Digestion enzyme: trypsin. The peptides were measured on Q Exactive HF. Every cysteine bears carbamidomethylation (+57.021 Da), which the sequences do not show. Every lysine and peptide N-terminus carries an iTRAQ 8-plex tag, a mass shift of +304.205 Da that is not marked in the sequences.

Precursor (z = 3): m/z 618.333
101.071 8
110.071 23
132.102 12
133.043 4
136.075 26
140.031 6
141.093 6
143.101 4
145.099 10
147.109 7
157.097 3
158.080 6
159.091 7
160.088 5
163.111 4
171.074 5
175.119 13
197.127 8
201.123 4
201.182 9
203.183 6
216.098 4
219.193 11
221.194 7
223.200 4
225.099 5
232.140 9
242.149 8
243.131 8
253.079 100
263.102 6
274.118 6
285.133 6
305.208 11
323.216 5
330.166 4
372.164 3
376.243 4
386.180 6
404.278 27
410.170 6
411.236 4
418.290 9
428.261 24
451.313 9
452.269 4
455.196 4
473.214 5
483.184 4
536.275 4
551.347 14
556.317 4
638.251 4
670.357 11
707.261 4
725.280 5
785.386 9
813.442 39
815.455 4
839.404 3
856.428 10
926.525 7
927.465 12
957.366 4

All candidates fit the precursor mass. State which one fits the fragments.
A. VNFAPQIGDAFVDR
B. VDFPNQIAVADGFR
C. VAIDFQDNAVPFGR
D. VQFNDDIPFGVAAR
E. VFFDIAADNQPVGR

Best fit: E
The counts of b and y ions that match are 3 for A, 2 for B, 3 for C, 2 for D and 12 for E.

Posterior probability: 99%
Fragment annotation: imm Q at 101.071; y1 at 175.119; y2 at 232.140; b1 at 404.278; internal FFD at 410.170; y4-NH3 at 411.236; y4 at 428.261; b2 at 551.347; y5 at 556.317; y6 at 670.357; y7 at 785.386; b4 at 813.442; y8-NH3 at 839.404; y8 at 856.428; b5 at 926.525; y9 at 927.465